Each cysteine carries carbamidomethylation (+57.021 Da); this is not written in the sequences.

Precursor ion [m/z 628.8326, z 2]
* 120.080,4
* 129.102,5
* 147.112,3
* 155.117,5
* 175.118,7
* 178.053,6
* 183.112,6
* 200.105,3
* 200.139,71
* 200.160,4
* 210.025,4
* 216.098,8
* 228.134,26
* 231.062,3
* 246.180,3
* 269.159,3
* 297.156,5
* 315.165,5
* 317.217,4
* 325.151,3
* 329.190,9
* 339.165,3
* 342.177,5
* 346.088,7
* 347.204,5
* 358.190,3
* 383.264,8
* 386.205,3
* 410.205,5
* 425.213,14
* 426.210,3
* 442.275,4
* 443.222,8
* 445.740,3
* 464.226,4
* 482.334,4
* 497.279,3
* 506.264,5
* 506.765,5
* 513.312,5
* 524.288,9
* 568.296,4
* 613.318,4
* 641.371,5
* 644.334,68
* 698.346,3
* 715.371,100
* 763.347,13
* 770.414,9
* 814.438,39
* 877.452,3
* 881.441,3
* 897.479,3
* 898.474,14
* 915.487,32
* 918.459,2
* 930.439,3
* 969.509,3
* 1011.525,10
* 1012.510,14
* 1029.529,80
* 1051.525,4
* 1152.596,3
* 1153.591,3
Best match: NINTVAPAETAR, probability 0.99
PTMs: none; Chemical formula: C52H89N17O19; Backbone bonds with an ion: 7 of 11; Precursor neutral mass: 1255.651 Da
Assignments: 715.371 -> y7 | 1029.529 -> y10 | 200.139 -> a2 | 644.334 -> y6 | 814.438 -> y8 | 915.487 -> y9 | 228.134 -> b2 | 1012.510 -> y10-NH3 | 425.213 -> b4-H2O | 524.288 -> b5-H2O | 329.190 -> y3-H2O | 443.222 -> b4 | 216.098 -> int(NT) | 175.118 -> y1 | 506.765 -> y10-H2O++ isotope | 342.177 -> b3 | 347.204 -> y3 | 315.165 -> int(NTV) | 297.156 -> int(NTV-H2O) | 506.264 -> y10-H2O++ | 897.479 -> y9-H2O | 386.205 -> int(NTVA) | 358.190 -> y7++ | 698.346 -> y7-NH3 | 325.151 -> b3-NH3

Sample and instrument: Digestion protease: trypsin. MS instrument: LTQ Orbitrap Elite | fragmentation: HCD.